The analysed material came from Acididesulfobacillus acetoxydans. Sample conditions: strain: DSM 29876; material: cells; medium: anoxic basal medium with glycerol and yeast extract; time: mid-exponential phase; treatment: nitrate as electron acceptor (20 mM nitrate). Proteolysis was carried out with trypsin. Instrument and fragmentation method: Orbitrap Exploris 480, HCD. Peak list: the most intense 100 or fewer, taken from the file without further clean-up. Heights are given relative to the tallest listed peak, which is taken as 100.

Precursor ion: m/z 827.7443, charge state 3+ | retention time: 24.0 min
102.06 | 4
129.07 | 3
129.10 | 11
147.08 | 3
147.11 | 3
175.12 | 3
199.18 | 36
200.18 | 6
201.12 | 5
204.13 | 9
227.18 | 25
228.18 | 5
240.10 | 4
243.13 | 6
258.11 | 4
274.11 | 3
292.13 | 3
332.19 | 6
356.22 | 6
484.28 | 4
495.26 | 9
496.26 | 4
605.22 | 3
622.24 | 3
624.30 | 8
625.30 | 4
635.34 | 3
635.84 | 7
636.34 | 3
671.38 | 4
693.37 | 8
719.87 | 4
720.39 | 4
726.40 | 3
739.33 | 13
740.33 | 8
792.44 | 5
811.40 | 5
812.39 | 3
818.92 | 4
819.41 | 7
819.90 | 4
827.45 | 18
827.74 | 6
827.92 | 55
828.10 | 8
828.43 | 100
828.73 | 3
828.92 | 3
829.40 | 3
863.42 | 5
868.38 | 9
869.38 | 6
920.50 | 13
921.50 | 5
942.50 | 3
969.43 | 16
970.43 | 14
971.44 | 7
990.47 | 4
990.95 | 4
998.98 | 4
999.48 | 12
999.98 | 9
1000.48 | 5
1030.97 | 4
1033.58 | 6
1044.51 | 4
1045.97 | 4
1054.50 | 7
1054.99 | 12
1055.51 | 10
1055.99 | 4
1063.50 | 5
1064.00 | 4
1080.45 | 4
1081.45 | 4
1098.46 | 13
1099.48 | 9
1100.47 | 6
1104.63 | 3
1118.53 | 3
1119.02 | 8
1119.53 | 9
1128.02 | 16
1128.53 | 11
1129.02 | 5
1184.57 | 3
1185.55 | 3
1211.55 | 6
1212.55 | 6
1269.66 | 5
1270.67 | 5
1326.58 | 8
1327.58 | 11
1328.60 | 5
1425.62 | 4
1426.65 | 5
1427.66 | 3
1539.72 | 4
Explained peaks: no assignments
Best candidate: unknown
Neutral mass: 2480.211 Da